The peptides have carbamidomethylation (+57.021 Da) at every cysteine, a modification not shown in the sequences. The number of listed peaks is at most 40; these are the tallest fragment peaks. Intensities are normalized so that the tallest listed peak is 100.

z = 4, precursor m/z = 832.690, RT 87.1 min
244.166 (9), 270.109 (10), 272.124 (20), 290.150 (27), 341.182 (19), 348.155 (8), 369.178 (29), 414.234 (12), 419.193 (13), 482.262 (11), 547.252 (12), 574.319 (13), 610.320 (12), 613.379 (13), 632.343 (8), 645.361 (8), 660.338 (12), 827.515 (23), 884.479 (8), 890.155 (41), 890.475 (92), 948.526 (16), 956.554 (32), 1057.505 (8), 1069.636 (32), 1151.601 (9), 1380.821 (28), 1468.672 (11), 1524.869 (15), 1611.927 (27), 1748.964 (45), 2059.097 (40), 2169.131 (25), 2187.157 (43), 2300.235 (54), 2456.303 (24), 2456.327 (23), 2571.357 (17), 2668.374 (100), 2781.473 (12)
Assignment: AFAEAGLPDGVIQYFHSGSPTIIETIVRNPK
Reliability: very high
Modified residues: none
Calculated monoisotopic mass: 3326.7299 Da
Protein match: aldehyde dehydrogenase (NAD(+)) (SMACR_03754, A0A8S8ZIJ7)
Location: 173-203
Species: Sordaria macrospora
Measured neutral mass: 3326.731 Da
Peak annotations:
244.166 9 y2
270.109 10 int. PDG
272.124 20 int. AEA
290.150 27 b3
341.182 19 y3-NH3
348.155 8 int. FAE
369.178 29 int. PDGV
414.234 12 ?
419.193 13 b4
482.262 11 int. PDGVI
547.252 12 b6
574.319 13 ?
610.320 12 int. PDGVIQ
613.379 13 y5
632.343 8 a7
645.361 8 ?
660.338 12 b7
827.515 23 y7
884.479 8 ?
890.155 41 ?
890.475 92 ?
948.526 16 y17²⁺
956.554 32 y8
1057.505 8 ?
1069.636 32 y9
1151.601 9 ?
1380.821 28 y12
1468.672 11 ?
1524.869 15 y14
1611.927 27 ?
1748.964 45 y16
2059.097 40 y18
2169.131 25 y19-H2O
2187.157 43 y19
2300.235 54 y20
2456.303 24 ?
2456.327 23 y22
2571.357 17 y23
2668.374 100 ?
2781.473 12 y25

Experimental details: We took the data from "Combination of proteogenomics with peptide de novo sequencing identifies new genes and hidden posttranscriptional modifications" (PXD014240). This one is from Sordaria macrospora. Recorded for this sample: strain: R19027 (wild type); genotype: wild type; genome: PRJNA391581; material: mycelium; time: 7 days; medium: BMM liquid medium; method: trypsin digestion, pH 8. Proteolysis: trypsin.